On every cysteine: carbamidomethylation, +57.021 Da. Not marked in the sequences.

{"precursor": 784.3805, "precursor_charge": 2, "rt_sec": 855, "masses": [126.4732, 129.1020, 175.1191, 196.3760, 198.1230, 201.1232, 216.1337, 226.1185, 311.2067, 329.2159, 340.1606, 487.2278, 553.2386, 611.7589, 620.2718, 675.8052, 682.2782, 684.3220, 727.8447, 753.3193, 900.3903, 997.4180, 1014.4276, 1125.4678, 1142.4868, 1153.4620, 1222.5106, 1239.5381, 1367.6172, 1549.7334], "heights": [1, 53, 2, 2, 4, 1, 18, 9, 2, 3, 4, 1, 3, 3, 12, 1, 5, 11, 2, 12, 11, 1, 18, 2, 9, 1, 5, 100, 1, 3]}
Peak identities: y1+ (175.1191), internal PQ-CO (198.1230), b2+ (201.1232), internal SK (216.1337), internal PQ (226.1185), b3-H2O+ (311.2067), b3+ (329.2159), internal PQN (340.1606), internal PQNF (487.2278), y4+ (553.2386), y10-NH3++ (611.7589), y10++ (620.2718), y11-NH3++ (675.8052), y5+ (682.2782), y11++ (684.3220), y12++ (727.8447), y6+ (753.3193), y7+ (900.3903), y8+ (1014.4276), y9-NH3+ (1125.4678), y9+ (1142.4868), y10-NH3+ (1222.5106), y10+ (1239.5381), y11+ (1367.6172)
Leading candidate: LSKPQNFAEM[Dioxidation]QSR
Certainty: good, 85%
Other possibilities: another sequence or form [speculative, 15%]
Molecular formula: C65H106N20O23S | Calculated mass: 1566.7460 Da | Mass error: +0.3 ppm | Intensity explained: 79% | Backbone bonds with an ion: 10 of 12 | Source protein: PRA1 family protein (SMACR_05955, A0A8S8ZVW3) | Neutral mass: 1566.746 Da | Residues the ladder does not order: M10-S12

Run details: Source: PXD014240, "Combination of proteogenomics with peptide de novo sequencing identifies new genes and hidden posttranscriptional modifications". Sample source (organism): Sordaria macrospora. Recorded for this sample: strain: R19027 (wild type); genotype: wild type; genome: PRJNA391581; material: mycelium; time: 7 days; medium: BMM liquid medium; method: trypsin digestion, pH 8. The digest was prepared with trypsin.